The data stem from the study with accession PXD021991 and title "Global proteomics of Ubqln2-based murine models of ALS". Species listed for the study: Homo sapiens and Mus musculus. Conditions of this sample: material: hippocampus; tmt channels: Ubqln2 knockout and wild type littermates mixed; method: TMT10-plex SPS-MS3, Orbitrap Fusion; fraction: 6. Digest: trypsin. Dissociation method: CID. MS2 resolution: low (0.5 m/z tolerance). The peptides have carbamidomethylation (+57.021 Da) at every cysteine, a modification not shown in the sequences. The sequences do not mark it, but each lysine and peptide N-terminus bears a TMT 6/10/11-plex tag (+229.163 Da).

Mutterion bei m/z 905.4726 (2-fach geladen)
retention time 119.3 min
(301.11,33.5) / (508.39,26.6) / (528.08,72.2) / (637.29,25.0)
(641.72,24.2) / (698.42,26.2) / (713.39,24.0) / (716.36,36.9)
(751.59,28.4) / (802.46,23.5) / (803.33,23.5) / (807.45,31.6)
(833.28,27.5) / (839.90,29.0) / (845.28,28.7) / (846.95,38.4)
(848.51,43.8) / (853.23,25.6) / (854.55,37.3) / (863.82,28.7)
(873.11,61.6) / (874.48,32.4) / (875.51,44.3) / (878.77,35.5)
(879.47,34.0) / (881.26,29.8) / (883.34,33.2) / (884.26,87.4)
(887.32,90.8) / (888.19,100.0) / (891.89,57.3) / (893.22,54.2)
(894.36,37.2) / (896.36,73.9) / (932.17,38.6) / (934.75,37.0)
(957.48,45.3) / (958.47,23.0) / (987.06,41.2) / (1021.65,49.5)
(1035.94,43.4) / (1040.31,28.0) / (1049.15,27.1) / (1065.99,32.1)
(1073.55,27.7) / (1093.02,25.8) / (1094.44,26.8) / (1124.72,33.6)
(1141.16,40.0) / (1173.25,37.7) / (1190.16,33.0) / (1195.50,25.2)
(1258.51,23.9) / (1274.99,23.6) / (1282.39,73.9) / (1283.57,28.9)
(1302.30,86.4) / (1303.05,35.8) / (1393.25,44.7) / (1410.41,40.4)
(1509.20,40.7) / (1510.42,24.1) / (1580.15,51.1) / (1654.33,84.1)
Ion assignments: 301.11 = b(1) | 528.08 = b(3) | 637.29 = y(4) | 641.72 = y(10)++ | 698.42 = b(5)-H2O | 716.36 = b(5) | 853.23 = y(6) | 896.36 = p-H2O++ | 957.48 = b(7) | 958.47 = b(7) iso1 | 1094.44 = y(8) | 1173.25 = b(9) | 1195.50 = y(9) | 1282.39 = y(10) | 1283.57 = y(10) iso1 | 1302.30 = b(10) | 1410.41 = y(11)
Suggested sequence: AVQSTLQSEEWFR
ID confidence: 99%
Cleavages seen: 8 of 12
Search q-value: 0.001
Termini: one end was not made by the enzyme